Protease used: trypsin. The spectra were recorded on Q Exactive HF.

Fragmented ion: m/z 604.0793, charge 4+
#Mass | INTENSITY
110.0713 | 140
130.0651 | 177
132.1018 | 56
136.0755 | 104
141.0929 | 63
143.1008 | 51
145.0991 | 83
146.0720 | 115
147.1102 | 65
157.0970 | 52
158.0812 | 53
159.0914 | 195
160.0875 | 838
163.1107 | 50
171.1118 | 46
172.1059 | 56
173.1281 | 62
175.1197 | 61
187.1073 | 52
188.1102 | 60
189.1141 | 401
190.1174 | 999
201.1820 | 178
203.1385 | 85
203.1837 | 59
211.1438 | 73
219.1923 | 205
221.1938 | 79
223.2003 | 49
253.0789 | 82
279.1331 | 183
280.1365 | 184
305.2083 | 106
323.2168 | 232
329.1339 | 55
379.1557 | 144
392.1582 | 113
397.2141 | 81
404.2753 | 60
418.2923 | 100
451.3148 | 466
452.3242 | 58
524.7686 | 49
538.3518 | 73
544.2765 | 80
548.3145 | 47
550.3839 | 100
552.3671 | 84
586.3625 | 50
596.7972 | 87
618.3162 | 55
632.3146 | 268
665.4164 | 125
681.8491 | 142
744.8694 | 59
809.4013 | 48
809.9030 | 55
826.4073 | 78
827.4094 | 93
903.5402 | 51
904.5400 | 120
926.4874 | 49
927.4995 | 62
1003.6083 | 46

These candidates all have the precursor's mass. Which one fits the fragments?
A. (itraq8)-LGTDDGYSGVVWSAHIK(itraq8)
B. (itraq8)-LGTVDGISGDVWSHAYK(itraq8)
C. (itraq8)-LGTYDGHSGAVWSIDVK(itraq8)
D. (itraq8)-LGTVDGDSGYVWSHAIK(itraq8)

Answer: C
Match counts for b and y ions: 2 for A, 2 for B, 8 for C and 2 for D.

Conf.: 99%
Peak assignments:
* 110.0713 = imm(H)
* 136.0755 = imm(Y)
* 159.0914 = imm(W)
* 418.2923 = b1
* 451.3148 = y1
* 524.7686 = b7(2+)
* 550.3839 = y2
* 596.7972 = b9(2+)
* 632.3146 = b10(2+)
* 665.4164 = y3
* 681.8491 = b11(2+)
* 809.4013 = b13-18(2+)
* 809.9030 = b13-18(2+) isotope